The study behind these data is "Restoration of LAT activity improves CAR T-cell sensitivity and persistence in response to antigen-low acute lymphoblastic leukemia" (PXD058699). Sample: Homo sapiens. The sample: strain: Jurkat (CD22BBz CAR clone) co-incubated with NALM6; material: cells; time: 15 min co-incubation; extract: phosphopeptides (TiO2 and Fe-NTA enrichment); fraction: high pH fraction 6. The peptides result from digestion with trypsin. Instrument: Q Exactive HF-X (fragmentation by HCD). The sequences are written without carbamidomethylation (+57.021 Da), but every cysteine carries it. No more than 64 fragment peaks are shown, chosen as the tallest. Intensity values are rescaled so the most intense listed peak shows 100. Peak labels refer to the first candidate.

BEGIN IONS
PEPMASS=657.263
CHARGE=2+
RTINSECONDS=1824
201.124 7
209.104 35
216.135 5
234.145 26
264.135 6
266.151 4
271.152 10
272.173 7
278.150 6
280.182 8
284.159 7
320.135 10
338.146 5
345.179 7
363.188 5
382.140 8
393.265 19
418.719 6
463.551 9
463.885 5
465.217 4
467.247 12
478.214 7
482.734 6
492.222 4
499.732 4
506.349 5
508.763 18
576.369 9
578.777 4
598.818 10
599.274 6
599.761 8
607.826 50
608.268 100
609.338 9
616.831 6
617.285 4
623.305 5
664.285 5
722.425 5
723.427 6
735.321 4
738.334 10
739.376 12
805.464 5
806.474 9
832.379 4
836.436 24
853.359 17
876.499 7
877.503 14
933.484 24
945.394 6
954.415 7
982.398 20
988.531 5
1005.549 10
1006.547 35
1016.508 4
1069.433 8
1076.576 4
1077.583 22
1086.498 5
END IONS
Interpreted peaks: [(234.145, "y2"), (363.188, "y3"), (478.214, "y4"), (271.152, "b2"), (216.135, "y2-H2O"), (345.179, "y3-H2O"), (945.394, "y8-H3PO4"), (623.305, "b5-H3PO4"), (738.334, "b6-H3PO4"), (853.359, "b7-H3PO4"), (982.398, "b8-H3PO4"), (1069.433, "b9-H3PO4"), (608.268, "parent-H3PO4++")]
Top candidate: RNPWS[Phospho]DDESK (confidence 0.99)
Molecular formula: C51H77N16O23P; Theoretical neutral mass: 1312.5085 Da; Source protein: DNA topoisomerase 2-beta (TOP2B, Q02880); Taxon: Homo sapiens; Measured neutral mass: 1312.511 Da